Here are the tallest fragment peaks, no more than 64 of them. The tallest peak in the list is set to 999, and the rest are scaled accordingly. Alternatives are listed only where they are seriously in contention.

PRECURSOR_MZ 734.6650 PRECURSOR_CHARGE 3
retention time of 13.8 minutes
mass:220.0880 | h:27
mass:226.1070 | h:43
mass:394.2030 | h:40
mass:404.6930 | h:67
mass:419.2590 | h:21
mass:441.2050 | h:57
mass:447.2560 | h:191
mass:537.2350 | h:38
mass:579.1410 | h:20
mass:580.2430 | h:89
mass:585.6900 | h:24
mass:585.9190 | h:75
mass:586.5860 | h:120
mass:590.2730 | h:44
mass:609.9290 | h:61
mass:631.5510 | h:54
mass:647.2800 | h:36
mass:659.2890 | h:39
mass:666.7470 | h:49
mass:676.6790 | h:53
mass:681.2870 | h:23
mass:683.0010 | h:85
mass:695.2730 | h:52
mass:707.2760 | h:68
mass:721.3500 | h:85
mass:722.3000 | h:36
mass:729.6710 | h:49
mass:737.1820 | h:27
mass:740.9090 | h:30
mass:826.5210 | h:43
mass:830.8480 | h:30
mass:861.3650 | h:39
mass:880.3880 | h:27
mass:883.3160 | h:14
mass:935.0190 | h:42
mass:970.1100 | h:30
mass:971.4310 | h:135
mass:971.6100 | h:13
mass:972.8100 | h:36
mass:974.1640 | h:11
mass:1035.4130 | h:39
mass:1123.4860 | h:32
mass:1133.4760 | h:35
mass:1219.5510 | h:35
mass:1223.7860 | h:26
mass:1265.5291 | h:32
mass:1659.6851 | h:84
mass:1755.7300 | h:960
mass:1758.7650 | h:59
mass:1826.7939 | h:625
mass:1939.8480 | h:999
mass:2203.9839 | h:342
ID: YVIAPQSSHSPDEDAAGESNK (90%)
PTMs: none
Calculated monoisotopic mass: 2200.9873 Da
Precursor mass error: -6.4 ppm
Bonds covered: 6 of 20
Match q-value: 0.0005
Source protein: Extragenic suppressor of kinetochore protein 1 (PDIGIT_LOCUS3482, A0A9W4XJ64)
Position in protein: 61-81
Protein's organism: Periconia digitata
Neutral mass: 2200.973 Da
Annotation:
mass:220.0880 | h:27 | annotation:n/a
mass:226.1070 | h:43 | annotation:n/a
mass:394.2030 | h:40 | annotation:n/a
mass:404.6930 | h:67 | annotation:n/a
mass:419.2590 | h:21 | annotation:a4
mass:441.2050 | h:57 | annotation:n/a
mass:447.2560 | h:191 | annotation:b4
mass:537.2350 | h:38 | annotation:internal PQSSH
mass:579.1410 | h:20 | annotation:n/a
mass:580.2430 | h:89 | annotation:n/a
mass:585.6900 | h:24 | annotation:n/a
mass:585.9190 | h:75 | annotation:n/a
mass:586.5860 | h:120 | annotation:n/a
mass:590.2730 | h:44 | annotation:n/a
mass:609.9290 | h:61 | annotation:n/a
mass:631.5510 | h:54 | annotation:n/a
mass:647.2800 | h:36 | annotation:n/a
mass:659.2890 | h:39 | annotation:y7-17
mass:666.7470 | h:49 | annotation:n/a
mass:676.6790 | h:53 | annotation:n/a
mass:681.2870 | h:23 | annotation:n/a
mass:683.0010 | h:85 | annotation:n/a
mass:695.2730 | h:52 | annotation:n/a
mass:707.2760 | h:68 | annotation:n/a
mass:721.3500 | h:85 | annotation:n/a
mass:722.3000 | h:36 | annotation:y14^2
mass:729.6710 | h:49 | annotation:n/a
mass:737.1820 | h:27 | annotation:n/a
mass:740.9090 | h:30 | annotation:n/a
mass:826.5210 | h:43 | annotation:n/a
mass:830.8480 | h:30 | annotation:n/a
mass:861.3650 | h:39 | annotation:n/a
mass:880.3880 | h:27 | annotation:n/a
mass:883.3160 | h:14 | annotation:n/a
mass:935.0190 | h:42 | annotation:n/a
mass:970.1100 | h:30 | annotation:n/a
mass:971.4310 | h:135 | annotation:b19^2
mass:971.6100 | h:13 | annotation:n/a
mass:972.8100 | h:36 | annotation:n/a
mass:974.1640 | h:11 | annotation:n/a
mass:1035.4130 | h:39 | annotation:y10
mass:1123.4860 | h:32 | annotation:n/a
mass:1133.4760 | h:35 | annotation:n/a
mass:1219.5510 | h:35 | annotation:n/a
mass:1223.7860 | h:26 | annotation:n/a
mass:1265.5291 | h:32 | annotation:n/a
mass:1659.6851 | h:84 | annotation:n/a
mass:1755.7300 | h:960 | annotation:y17
mass:1758.7650 | h:59 | annotation:n/a
mass:1826.7939 | h:625 | annotation:y18
mass:1939.8480 | h:999 | annotation:y19
mass:2203.9839 | h:342 | annotation:n/a

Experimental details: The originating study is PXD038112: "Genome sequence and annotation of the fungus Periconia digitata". Sample organism: Periconia digitata. Conditions of this sample: strain: Y3 (CNCM I-4278); material: mycelium. The enzyme used for digestion was trypsin. Spectra were acquired on timsTOF Pro.